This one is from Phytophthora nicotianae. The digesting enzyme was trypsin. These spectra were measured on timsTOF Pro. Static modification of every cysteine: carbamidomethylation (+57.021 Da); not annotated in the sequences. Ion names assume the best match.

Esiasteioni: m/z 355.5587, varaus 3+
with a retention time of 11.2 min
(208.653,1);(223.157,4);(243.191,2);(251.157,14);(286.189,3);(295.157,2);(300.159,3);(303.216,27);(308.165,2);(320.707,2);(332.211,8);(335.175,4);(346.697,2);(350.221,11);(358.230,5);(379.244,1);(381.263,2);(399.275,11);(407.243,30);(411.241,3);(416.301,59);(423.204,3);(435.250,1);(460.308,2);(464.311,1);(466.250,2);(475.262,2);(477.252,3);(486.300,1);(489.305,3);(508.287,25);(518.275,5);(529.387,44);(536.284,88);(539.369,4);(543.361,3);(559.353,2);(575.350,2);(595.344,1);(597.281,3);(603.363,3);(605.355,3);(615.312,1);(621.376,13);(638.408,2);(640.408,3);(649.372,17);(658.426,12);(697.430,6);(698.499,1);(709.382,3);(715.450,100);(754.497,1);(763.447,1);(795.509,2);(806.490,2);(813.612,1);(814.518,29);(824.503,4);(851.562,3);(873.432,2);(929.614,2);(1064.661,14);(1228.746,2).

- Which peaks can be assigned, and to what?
  - 303.216: y2 +KR
- 416.301: y3 +I
- 208.653: y3^2
- 529.387: y4 +I
- 658.426: y5 +E
- 715.450: y6 +G
- 358.230: y6^2
- 814.518: y7 +V
- 464.311: y8^2 +L
- 251.157: b2 +HL
- 350.221: b3 +V
- 407.243: b4 +G
- 536.284: b5 +E
- 649.372: b6 +I
- 286.189: y2-NH3
- 399.275: y3-NH3
- 640.408: y5-H2O
- 320.707: y5-H2O^2
- 697.430: y6-H2O
- 332.211: b3-H2O
- 518.275: b5-H2O
- 223.157: a2
- 621.376: a6
- 1064.661: precursor
- 300.159: int. GEI

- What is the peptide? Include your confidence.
  HLVGEIIKR
Est. probability: 0.99
Could also be: n/a

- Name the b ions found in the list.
  b2, b3, b4, b5 and b6.

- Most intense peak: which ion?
  Assignment for m/z 715.450: y6, i.e. the last 6 residues (GEIIKR), charge 1+.